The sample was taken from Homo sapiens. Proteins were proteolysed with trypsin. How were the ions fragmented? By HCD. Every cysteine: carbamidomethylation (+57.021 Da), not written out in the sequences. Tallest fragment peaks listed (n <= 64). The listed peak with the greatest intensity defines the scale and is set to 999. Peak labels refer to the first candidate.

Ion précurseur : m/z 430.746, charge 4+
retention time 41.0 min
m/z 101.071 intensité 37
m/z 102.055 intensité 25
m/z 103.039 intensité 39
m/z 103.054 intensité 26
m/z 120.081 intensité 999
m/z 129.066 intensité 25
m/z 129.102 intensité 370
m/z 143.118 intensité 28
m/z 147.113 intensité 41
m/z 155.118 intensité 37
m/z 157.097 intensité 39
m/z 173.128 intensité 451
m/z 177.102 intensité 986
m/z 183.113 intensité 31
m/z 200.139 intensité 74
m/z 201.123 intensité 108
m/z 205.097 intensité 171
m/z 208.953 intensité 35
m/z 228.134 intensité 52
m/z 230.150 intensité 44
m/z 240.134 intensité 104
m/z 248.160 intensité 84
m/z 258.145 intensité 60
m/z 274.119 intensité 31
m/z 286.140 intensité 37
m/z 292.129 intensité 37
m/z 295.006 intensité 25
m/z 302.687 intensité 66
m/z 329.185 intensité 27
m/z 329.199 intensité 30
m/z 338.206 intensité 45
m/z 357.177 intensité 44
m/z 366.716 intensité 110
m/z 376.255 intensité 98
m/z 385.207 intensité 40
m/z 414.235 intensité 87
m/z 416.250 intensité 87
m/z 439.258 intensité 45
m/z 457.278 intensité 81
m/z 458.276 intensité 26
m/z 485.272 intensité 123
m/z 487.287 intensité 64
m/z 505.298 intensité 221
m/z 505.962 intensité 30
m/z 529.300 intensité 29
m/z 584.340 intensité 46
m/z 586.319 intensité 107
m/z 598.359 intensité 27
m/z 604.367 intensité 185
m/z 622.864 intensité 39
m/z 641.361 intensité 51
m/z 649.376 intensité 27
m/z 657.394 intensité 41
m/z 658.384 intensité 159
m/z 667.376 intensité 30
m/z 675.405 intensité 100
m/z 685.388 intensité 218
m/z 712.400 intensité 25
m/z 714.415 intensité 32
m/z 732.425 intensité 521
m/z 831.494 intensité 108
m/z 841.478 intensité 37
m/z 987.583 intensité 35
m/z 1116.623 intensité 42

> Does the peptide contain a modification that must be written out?
The answer is no.

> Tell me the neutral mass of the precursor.
Evaluating 4 × (m/z − 1.00728) gives 1718.955 Da.

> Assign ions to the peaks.
mz,ion
147.113,y1
248.160,y2
376.255,y3
505.298,y4
604.367,y5
302.687,y5(2+)
675.405,y6
338.206,y6(2+)
732.425,y7
366.716,y7(2+)
831.494,y8
416.250,y8(2+)
987.583,y10
622.864,y12(2+)
658.384,y13(2+)
439.258,y13(3+)
505.962,y15(3+)
205.097,b2
292.129,b3
129.102,y1-H2O
230.150,y2-H2O
487.287,y4-H2O
657.394,y6-H2O
329.199,y6-H2O(2+)
714.415,y7-H2O
649.376,y13-H2O(2+)
274.119,b3-H2O
177.102,a2
101.071,GA-CO internal
129.066,GA internal
157.097,GV internal
173.128,SI-CO internal
183.113,SI-H2O internal
200.139,AK internal
201.123,SI internal
228.134,VGA internal
240.134,KE-H2O internal
258.145,KE internal
286.140,EGV internal
329.185,AKE internal
357.177,GAVE internal
385.207,EGVV internal
414.235,KEGV internal
102.055,imm E
120.081,imm F

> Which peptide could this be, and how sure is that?
GFSIAKEGVVGAVEKTK (99%)